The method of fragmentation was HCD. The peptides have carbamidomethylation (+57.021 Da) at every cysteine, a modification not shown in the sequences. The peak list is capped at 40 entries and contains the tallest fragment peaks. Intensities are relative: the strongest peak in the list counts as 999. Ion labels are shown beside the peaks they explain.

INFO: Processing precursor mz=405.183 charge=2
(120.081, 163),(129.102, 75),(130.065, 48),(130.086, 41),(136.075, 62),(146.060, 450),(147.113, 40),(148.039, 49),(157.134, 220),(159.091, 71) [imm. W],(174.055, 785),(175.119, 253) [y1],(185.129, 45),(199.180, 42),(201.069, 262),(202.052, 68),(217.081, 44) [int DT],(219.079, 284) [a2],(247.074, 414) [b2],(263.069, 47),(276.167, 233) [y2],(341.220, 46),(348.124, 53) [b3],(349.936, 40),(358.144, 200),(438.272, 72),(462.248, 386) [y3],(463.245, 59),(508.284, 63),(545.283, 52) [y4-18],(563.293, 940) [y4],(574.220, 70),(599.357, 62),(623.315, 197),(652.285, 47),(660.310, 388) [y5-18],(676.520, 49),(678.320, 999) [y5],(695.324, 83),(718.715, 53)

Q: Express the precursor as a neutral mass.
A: By the relation M = (m/z − 1.00728) × 2, M is 808.351 Da.

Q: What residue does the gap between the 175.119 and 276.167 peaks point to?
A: Spacing 101.048 -> threonine (T), residue mass 101.048.

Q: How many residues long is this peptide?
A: Residues: 6.

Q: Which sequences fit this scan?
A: MDTWTR - 98%

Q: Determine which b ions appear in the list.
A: b2 and b3.

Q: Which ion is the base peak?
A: mz=678.320; ion=y5; description=the last 5 residues (DTWTR), charge 1+

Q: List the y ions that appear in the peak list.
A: y1, y2, y3, y4 and y5.

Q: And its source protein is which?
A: Glutamyl aminopeptidase (ENPEP, Q07075), residues 535 to 540.